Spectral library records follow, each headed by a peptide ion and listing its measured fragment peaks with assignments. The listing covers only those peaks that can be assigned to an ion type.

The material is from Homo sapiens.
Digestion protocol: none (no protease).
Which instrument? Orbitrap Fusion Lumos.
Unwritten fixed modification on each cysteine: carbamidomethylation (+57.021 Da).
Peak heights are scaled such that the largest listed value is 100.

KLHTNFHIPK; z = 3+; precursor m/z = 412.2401
[
1. m=110.071 h=40 <imm. H>
2. m=120.081 h=16 <imm. F>
3. m=129.102 h=72 <y1-H2O>
4. m=130.086 h=14 <y1-NH3>
5. m=147.113 h=23 <y1>
6. m=226.155 h=19 <y2-H2O>
7. m=244.165 h=100 <y2>
8. m=247.658 h=6 <y4(2+)>
9. m=331.846 h=5 <y8(3+)>
10. m=357.249 h=9 <y3>
11. m=431.222 h=6 <b7-NH3(2+)>
12. m=497.266 h=13 <y8(2+)>
13. m=500.223 h=17 <HTNF internal>
14. m=544.802 h=9 <b9(2+)>
15. m=553.809 h=9 <y9(2+)>
16. m=641.373 h=6 <y5>
17. m=724.376 h=15 <b6-NH3>
18. m=878.462 h=36 <b7>
]
Probability: 0.99

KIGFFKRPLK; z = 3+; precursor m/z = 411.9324
[
1. m=120.081 h=27 <imm. F>
2. m=129.102 h=44 <y1-H2O>
3. m=130.086 h=10 <y1-NH3>
4. m=147.113 h=9 <y1>
5. m=177.102 h=11 <GF-CO internal>
6. m=205.096 h=3 <GF internal>
7. m=225.160 h=3 <b2-NH3>
8. m=276.170 h=2 <FK internal>
9. m=318.180 h=3 <IGF internal>
10. m=357.249 h=4 <y3>
11. m=495.338 h=4 <y4-H2O>
12. m=513.350 h=12 <y4>
13. m=624.416 h=2 <y5-NH3>
14. m=641.445 h=23 <y5>
15. m=771.493 h=5 <y6-NH3>
16. m=788.513 h=39 <y6>
17. m=935.589 h=25 <y7>
18. m=974.594 h=15 <b8>
19. m=975.585 h=4 <y8-NH3>
20. m=992.605 h=100 <y8>
21. m=1105.684 h=64 <y9>
]
Probability: 0.99

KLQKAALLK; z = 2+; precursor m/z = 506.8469
[
1. m=129.102 h=23 <y1-H2O>
2. m=130.086 h=2 <y1-NH3>
3. m=147.113 h=3 <y1>
4. m=260.196 h=1 <y2>
5. m=425.285 h=1 <b8-NH3(2+)>
6. m=497.841 h=1 <precursor-H2O(2+)>
7. m=515.354 h=1 <y5>
8. m=640.413 h=2 <b6>
9. m=643.449 h=2 <y6>
10. m=725.500 h=1 <a7>
11. m=753.496 h=4 <b7>
12. m=771.509 h=6 <y7>
13. m=838.588 h=4 <a8>
14. m=866.581 h=7 <b8>
15. m=884.591 h=10 <y8>
16. m=1012.684 h=100 <precursor>
]
Probability: 0.99